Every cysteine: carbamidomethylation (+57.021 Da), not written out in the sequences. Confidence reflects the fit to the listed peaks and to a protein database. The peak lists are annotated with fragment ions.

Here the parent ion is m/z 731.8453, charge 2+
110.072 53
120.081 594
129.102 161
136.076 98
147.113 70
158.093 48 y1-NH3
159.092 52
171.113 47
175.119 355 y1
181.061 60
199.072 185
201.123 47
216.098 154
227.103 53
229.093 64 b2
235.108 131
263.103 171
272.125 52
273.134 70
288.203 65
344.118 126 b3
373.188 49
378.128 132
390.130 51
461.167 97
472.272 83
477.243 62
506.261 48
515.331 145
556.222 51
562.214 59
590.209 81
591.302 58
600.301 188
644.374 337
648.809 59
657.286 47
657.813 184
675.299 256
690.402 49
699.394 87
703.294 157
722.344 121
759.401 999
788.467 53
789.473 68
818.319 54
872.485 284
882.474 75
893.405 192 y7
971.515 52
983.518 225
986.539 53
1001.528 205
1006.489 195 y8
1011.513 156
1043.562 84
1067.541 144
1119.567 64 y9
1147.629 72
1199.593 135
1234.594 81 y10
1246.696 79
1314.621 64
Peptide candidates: {"NNDIISEEEIMR": "80%", "something else": "20%"}
Precursor neutral mass: 1461.676 Da

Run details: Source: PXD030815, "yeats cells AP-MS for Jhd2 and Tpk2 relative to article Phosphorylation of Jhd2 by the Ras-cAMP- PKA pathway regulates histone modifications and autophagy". The sample was prepared from Saccharomyces cerevisiae. The study asks how glucose availability, via the Ras-cAMP-PKA pathway, regulates histone H3K4 trimethylation through phosphorylation of the demethylase Jhd2 by the PKA subunit Tpk2. Affinity purification-mass spectrometry of tagged Jhd2 and Tpk2 from yeast was used to find interacting proteins and to map Jhd2 phosphorylation sites (S321, S340). Sample conditions: material: affinity-purified protein complexes from cell lysate; medium: YPD rich medium; time: grown to OD600 1.0; extract: anti-FLAG or IgG bead affinity purification, on-bead trypsin digest. Protease: trypsin. Instrument: Q Exactive HF; fragmentation: HCD.